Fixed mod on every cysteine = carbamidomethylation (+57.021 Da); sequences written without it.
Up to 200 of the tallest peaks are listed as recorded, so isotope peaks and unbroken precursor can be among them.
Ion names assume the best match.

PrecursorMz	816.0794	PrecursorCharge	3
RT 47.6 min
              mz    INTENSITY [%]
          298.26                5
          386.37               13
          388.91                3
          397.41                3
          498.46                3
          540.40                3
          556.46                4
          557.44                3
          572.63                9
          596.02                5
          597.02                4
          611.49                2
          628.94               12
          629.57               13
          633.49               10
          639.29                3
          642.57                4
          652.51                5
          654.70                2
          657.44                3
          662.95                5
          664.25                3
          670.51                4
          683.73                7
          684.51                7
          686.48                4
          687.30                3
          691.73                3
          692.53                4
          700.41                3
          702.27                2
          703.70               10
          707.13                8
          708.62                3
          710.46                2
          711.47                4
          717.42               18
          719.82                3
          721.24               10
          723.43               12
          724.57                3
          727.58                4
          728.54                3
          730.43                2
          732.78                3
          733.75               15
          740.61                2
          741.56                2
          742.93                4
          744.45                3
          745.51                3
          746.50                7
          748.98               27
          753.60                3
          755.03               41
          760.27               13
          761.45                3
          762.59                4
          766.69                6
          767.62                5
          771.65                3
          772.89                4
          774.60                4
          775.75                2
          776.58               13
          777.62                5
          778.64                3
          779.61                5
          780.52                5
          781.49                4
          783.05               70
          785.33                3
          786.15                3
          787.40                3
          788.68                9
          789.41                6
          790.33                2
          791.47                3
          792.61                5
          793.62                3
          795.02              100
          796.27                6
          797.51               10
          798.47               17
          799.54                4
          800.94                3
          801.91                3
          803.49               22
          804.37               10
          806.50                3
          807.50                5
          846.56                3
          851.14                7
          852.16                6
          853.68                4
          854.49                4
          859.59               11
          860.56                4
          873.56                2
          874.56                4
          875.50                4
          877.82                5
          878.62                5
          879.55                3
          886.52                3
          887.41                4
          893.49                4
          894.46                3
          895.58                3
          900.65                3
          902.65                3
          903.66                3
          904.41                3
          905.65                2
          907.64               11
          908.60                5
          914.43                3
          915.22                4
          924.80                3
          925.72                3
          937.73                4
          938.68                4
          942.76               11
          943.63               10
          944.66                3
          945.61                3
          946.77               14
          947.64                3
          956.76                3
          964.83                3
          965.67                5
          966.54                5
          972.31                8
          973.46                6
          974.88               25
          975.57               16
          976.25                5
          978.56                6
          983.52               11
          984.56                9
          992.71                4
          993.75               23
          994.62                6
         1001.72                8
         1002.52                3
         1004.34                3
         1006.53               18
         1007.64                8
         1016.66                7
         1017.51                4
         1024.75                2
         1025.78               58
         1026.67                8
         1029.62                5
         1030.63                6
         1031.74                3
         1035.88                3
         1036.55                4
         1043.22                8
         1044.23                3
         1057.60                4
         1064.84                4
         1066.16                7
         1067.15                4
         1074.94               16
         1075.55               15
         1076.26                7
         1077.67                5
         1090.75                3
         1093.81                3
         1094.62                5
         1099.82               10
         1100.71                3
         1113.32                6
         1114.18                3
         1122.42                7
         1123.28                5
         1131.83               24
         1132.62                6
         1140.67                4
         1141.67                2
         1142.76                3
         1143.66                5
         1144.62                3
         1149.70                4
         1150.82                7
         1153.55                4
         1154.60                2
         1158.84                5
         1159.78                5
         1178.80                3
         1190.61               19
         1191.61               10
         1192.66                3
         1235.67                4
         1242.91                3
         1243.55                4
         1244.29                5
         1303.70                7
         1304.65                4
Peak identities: 633.49 -> y6, 859.59 -> y8, 1006.53 -> y9, 1143.66 -> y10, 572.63 -> y10 2+, 628.94 -> y11 2+, 755.03 -> y13 2+, 946.77 -> y16 2+, 974.88 -> y17 2+, 1025.78 -> y18 2+, 1074.94 -> y19 2+, 717.42 -> y19 3+, 1131.83 -> y20 2+, 298.26 -> b3, 807.50 -> b8, 1075.55 -> b10, 1190.61 -> b11, 1303.70 -> b12, 721.24 -> b13 2+, 907.64 -> b16 2+, 860.56 -> y8 isotope, 1007.64 -> y9 isotope, 1144.62 -> y10 isotope, 1191.61 -> b11 isotope, 1304.65 -> b12 isotope
First choice: AILVTGHDMHDLHM(ox)LLEQTAGK (99%)
Formula: C105H172N30O33S2
Calculated mass: 2445.2145 Da
Backbone bonds with an ion: 13 of 21
Measured neutral mass: 2445.216 Da

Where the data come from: Origin (species): Chlamydomonas reinhardtii. The sample was digested using trypsin. The peptide ions were fragmented by CID. The fragment scans are low resolution (about ±0.5 m/z).